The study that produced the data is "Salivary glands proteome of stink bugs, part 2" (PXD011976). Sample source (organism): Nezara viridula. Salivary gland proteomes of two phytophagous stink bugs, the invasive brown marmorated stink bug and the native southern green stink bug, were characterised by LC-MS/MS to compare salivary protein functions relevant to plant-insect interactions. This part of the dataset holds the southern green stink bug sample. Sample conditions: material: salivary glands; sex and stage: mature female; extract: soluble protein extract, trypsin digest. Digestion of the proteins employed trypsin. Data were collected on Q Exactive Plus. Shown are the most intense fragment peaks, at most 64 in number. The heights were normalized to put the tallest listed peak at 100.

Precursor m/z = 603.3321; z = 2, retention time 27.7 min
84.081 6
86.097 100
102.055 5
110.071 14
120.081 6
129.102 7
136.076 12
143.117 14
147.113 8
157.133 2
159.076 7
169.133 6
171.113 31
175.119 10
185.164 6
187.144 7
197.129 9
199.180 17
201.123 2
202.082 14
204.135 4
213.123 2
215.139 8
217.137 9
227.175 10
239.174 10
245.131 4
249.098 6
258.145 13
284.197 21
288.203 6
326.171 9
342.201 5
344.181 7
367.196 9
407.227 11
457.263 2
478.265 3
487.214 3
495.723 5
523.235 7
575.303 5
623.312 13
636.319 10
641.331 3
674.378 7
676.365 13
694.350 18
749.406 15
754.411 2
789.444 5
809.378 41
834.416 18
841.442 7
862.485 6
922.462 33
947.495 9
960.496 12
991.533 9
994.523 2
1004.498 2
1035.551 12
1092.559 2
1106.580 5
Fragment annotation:
ion	m/z
y1 +K	147.113
y2 +G	204.135
y3 +Y	367.196
y6 +GAQ	623.312
y7 +A	694.350
y8 +D	809.378
y9 +L	922.462
y10 +I	1035.551
y11 +A	1106.580
b2 +VA	171.113
b3 +I	284.197
y1-H2O	129.102
a2	143.117
IL-CO internal	199.180
IL internal	227.175
ILD internal	342.201
imm K-NH3	84.081
imm L/I	86.097
imm Y	136.076
Peptide: VAILDAGAQYGK, probability 99%
Modifications: none; Share of listed intensity explained: 53%; Bond coverage: 9 of 11; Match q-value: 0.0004; Species: Nezara viridula; Neutral mass: 1204.650 Da